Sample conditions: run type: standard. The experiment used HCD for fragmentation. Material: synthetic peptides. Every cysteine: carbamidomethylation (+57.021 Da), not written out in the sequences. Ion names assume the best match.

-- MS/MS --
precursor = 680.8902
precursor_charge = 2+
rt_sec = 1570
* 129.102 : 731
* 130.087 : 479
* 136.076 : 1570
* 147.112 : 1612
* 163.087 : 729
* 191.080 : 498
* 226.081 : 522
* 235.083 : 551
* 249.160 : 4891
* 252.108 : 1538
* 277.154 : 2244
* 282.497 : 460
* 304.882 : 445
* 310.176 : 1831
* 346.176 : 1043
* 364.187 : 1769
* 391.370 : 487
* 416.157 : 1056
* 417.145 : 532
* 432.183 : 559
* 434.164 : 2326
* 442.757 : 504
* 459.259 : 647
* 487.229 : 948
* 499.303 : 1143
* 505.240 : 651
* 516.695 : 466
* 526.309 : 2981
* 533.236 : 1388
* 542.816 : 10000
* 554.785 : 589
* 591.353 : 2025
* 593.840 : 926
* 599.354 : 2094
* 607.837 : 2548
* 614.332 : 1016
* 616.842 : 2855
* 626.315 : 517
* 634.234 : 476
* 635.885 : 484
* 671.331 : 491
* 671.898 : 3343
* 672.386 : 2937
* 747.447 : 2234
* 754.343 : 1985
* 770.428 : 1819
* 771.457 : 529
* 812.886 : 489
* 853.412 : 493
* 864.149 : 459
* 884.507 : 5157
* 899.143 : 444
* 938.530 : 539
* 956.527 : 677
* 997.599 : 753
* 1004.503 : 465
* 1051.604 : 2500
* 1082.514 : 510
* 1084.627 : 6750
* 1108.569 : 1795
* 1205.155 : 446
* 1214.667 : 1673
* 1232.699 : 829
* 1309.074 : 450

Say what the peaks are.
mz,ion
147.112,y1
310.176,y2
591.353,y5
747.447,y6
884.507,y7
442.757,y7++
997.599,y8
499.303,y8++
1084.627,y9
542.816,y9++
599.354,y10++
277.154,b2
364.187,b3
614.332,b5
770.428,b6
1051.604,b9
526.309,b9++
1214.667,b10
607.837,b10++
129.102,y1-H2O
130.087,y1-NH3
346.176,b3-H2O
459.259,b4-H2O
249.160,a2
136.076,imm. Y

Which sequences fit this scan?
  YISIHRPLAYK: 99%

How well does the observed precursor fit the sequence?
Expected m/z 680.8904; deviation -0.3 ppm.

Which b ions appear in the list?
b2, b3, b5, b6, b9 and b10.

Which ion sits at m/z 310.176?
m/z 310.176, ion y2, the last 2 residues (YK), charge 1+.